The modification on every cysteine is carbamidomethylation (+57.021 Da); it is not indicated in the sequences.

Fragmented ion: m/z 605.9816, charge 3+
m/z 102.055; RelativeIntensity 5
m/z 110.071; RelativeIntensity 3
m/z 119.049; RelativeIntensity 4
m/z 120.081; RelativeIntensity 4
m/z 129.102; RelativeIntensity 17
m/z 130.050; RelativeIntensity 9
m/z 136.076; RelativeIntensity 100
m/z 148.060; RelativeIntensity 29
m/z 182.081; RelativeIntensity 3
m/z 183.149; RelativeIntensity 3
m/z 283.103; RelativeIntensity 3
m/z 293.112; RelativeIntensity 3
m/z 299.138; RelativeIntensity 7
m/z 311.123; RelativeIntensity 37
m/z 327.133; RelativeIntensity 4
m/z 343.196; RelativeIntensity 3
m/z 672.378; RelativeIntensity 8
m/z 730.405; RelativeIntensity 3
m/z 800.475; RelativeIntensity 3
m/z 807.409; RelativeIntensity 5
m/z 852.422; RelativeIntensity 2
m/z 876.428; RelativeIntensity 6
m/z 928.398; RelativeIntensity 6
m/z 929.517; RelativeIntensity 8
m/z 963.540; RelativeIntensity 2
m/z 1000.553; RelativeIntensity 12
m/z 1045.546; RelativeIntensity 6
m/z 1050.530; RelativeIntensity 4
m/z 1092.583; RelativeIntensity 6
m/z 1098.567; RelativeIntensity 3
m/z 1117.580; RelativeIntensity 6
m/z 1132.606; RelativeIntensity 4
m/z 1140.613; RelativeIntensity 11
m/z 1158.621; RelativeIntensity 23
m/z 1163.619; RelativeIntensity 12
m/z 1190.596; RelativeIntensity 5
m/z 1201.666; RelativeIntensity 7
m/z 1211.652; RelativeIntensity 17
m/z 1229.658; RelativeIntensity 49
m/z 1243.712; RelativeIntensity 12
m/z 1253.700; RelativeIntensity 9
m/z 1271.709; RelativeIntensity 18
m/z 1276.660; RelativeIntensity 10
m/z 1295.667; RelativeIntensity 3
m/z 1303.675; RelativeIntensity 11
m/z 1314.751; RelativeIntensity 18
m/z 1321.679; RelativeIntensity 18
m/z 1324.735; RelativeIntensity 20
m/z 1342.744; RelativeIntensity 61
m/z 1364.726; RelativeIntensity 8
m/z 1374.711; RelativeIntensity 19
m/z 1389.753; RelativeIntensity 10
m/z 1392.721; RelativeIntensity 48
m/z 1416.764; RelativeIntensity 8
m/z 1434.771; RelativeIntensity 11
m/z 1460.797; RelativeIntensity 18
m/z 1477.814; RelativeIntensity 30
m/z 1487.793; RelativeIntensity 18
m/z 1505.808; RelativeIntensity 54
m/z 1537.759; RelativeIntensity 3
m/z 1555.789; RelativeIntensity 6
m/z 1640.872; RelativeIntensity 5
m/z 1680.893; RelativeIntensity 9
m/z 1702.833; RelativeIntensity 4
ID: IPGRFTKEAGTLAYYE (prob. 0.99)
Molecular formula: C84H126N20O25 | Calculated mass: 1814.9203 Da | Precursor mass error: +1.5 ppm | Cleavages seen: 10 of 15 | Protein: Chitinase-3-like protein 1 (CHI3L1, P36222) | Precursor neutral mass: 1814.923 Da | Residues the ladder does not order: P2-T6, G10-T11
Annotation:
m/z 102.055; RelativeIntensity 5; id E immonium
m/z 110.071; RelativeIntensity 3; id n/a
m/z 119.049; RelativeIntensity 4; id n/a
m/z 120.081; RelativeIntensity 4; id F immonium
m/z 129.102; RelativeIntensity 17; id n/a
m/z 130.050; RelativeIntensity 9; id y1-H2O
m/z 136.076; RelativeIntensity 100; id Y immonium
m/z 148.060; RelativeIntensity 29; id y1
m/z 182.081; RelativeIntensity 3; id n/a
m/z 183.149; RelativeIntensity 3; id a2
m/z 283.103; RelativeIntensity 3; id n/a
m/z 293.112; RelativeIntensity 3; id y2-H2O
m/z 299.138; RelativeIntensity 7; id int. YY-CO
m/z 311.123; RelativeIntensity 37; id y2
m/z 327.133; RelativeIntensity 4; id int. YY
m/z 343.196; RelativeIntensity 3; id int. AGTL
m/z 672.378; RelativeIntensity 8; id b6
m/z 730.405; RelativeIntensity 3; id n/a
m/z 800.475; RelativeIntensity 3; id b7
m/z 807.409; RelativeIntensity 5; id n/a
m/z 852.422; RelativeIntensity 2; id n/a
m/z 876.428; RelativeIntensity 6; id n/a
m/z 928.398; RelativeIntensity 6; id n/a
m/z 929.517; RelativeIntensity 8; id b8
m/z 963.540; RelativeIntensity 2; id n/a
m/z 1000.553; RelativeIntensity 12; id b9
m/z 1045.546; RelativeIntensity 6; id n/a
m/z 1050.530; RelativeIntensity 4; id n/a
m/z 1092.583; RelativeIntensity 6; id n/a
m/z 1098.567; RelativeIntensity 3; id n/a
m/z 1117.580; RelativeIntensity 6; id n/a
m/z 1132.606; RelativeIntensity 4; id n/a
m/z 1140.613; RelativeIntensity 11; id b11-H2O
m/z 1158.621; RelativeIntensity 23; id b11
m/z 1163.619; RelativeIntensity 12; id n/a
m/z 1190.596; RelativeIntensity 5; id n/a
m/z 1201.666; RelativeIntensity 7; id n/a
m/z 1211.652; RelativeIntensity 17; id n/a
m/z 1229.658; RelativeIntensity 49; id n/a
m/z 1243.712; RelativeIntensity 12; id a12
m/z 1253.700; RelativeIntensity 9; id b12-H2O
m/z 1271.709; RelativeIntensity 18; id b12
m/z 1276.660; RelativeIntensity 10; id n/a
m/z 1295.667; RelativeIntensity 3; id n/a
m/z 1303.675; RelativeIntensity 11; id n/a
m/z 1314.751; RelativeIntensity 18; id a13
m/z 1321.679; RelativeIntensity 18; id n/a
m/z 1324.735; RelativeIntensity 20; id b13-H2O
m/z 1342.744; RelativeIntensity 61; id b13
m/z 1364.726; RelativeIntensity 8; id n/a
m/z 1374.711; RelativeIntensity 19; id n/a
m/z 1389.753; RelativeIntensity 10; id n/a
m/z 1392.721; RelativeIntensity 48; id n/a
m/z 1416.764; RelativeIntensity 8; id n/a
m/z 1434.771; RelativeIntensity 11; id n/a
m/z 1460.797; RelativeIntensity 18; id n/a
m/z 1477.814; RelativeIntensity 30; id a14
m/z 1487.793; RelativeIntensity 18; id b14-H2O
m/z 1505.808; RelativeIntensity 54; id b14
m/z 1537.759; RelativeIntensity 3; id n/a
m/z 1555.789; RelativeIntensity 6; id n/a
m/z 1640.872; RelativeIntensity 5; id n/a
m/z 1680.893; RelativeIntensity 9; id n/a
m/z 1702.833; RelativeIntensity 4; id y15

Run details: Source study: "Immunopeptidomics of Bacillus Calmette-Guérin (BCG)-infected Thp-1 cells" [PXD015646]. Conditions of this sample: organism: Homo sapiens infected with Mycobacterium bovis BCG; strain: THP-1; material: macrophage-like cells (PMA-differentiated); treatment: infection with BCG-GFP; extract: HLA class I-bound peptides (W6/32 immunoprecipitation); fraction: pooled even HPLC fractions. These peptides were analyzed without prior protease digestion. Instrument = Orbitrap Fusion Lumos.